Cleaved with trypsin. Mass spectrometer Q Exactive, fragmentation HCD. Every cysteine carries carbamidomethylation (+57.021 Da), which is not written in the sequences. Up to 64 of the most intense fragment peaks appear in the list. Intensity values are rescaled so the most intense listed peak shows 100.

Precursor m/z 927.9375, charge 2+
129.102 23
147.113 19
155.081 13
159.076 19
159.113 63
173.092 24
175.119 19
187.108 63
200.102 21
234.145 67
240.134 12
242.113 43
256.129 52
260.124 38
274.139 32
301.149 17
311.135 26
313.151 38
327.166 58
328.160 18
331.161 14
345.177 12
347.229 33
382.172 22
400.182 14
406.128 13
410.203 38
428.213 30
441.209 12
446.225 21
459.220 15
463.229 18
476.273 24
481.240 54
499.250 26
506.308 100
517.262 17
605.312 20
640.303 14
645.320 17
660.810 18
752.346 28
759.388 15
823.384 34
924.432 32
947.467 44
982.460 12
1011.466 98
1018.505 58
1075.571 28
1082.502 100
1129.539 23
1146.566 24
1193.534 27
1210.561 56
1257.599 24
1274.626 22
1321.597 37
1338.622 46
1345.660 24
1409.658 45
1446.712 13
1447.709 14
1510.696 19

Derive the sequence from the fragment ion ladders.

The precursor, m/z 927.9375 with charge state 2+, has neutral mass 1853.860 Da.

In the y series, reading runs from the C-terminus and begins at water plus a proton (19.018):
y1 147.113: +128.095 = K
y2 234.145: +87.032 = S
y3 347.229: +113.084 = L/I
y4 476.273: +129.044 = E
y5 605.312: +129.039 = E
y6 752.346: +147.034 = M(+15.99)
y7 823.384: +71.038 = A
y8 924.432: +101.048 = T
y9 1011.466: +87.034 = S
y10 1082.502: +71.036 = A
y11 1210.561: +128.059 = Q
y12 1338.622: +128.061 = Q
y13 1409.658: +71.036 = A
y14 1510.696: +101.038 = T
The whole peptide (MH+) lies 344.17 above the last y ion, matching a gap that this step does not resolve

b ions, from the N-terminus, starting at a proton (1.007):
b2 187.108: +186.101 = a gap (could be S + V, in either order)
b3 274.139: +87.031 = S
b4 345.177: +71.038 = A
b5 446.225: +101.048 = T
b6 517.262: +71.037 = A
b7 645.320: +128.058 = Q

Partial sequence: {186.101}SATAQQASTAM[Oxidation]EELSK. L = Leu or Ile.

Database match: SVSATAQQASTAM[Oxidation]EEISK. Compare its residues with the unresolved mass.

SV weighs 186.100, for the gap of 186.101.
The peptide's calculated mass is 1853.868 Da.

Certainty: 99%
Fragment assignments: {"129.10": "y1-H2O", "147.11": "y1", "155.08": "AT-H2O internal", "159.08": "SA internal", "159.11": "a2", "173.09": "AT internal", "187.11": "b2", "200.10": "AQ internal", "234.15": "y2", "242.11": "SAT-H2O internal", "256.13": "b3-H2O", "260.12": "SAT internal", "274.14": "b3", "301.15": "TAQ internal", "327.17": "b4-H2O", "328.16": "AQQ internal", "331.16": "SATA internal", "345.18": "b4", "347.23": "y3", "406.13": "M[Oxidation]EE internal", "428.21": "b5-H2O", "446.23": "b5", "476.27": "y4", "499.25": "b6-H2O", "517.26": "b6", "605.31": "y5", "645.32": "b7", "660.81": "y12-H2O++", "752.35": "y6", "759.39": "y7-CH4SO", "823.38": "y7", "924.43": "y8", "947.47": "y9-CH4SO", "1011.47": "y9", "1018.51": "y10-CH4SO", "1082.50": "y10", "1146.57": "y11-CH4SO", "1193.53": "y11-NH3", "1210.56": "y11", "1274.63": "y12-CH4SO", "1321.60": "y12-NH3", "1338.62": "y12", "1345.66": "y13-CH4SO", "1409.66": "y13", "1446.71": "y14-CH4SO", "1447.71": "y14-CH4SO M+1", "1510.70": "y14"}